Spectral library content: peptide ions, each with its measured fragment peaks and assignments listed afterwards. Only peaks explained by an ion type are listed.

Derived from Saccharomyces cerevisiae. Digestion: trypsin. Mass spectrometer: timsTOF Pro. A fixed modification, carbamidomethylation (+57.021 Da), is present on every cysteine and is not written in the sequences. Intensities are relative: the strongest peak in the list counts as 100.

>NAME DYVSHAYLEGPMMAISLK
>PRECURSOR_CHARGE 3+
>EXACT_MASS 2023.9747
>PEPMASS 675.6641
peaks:
225.096|5 "SH internal"
251.104|13 "a2"
279.102|39 "b2"
334.124|3 "MMA internal"
347.227|8 "y3"
460.310|16 "y4"
530.266|5 "y10-17(2+)"
531.349|59 "y5"
539.744|10 "b9(2+)"
568.257|8 "b10(2+)"
584.243|8 "b5-18"
595.320|4 "y11(2+)"
616.778|14 "b11(2+)"
645.292|13 "a6"
662.389|62 "y6"
673.291|38 "b6"
793.427|20 "y7"
808.358|18 "a7"
836.357|49 "b7"
890.480|100 "y8"
947.504|59 "y9"
949.439|23 "b8"
1076.538|14 "y10"
1078.480|17 "b9"
1135.501|7 "b10"
1136.510|7 "b10 13C"
1647.818|14 "y15"
Chance of being right: 99%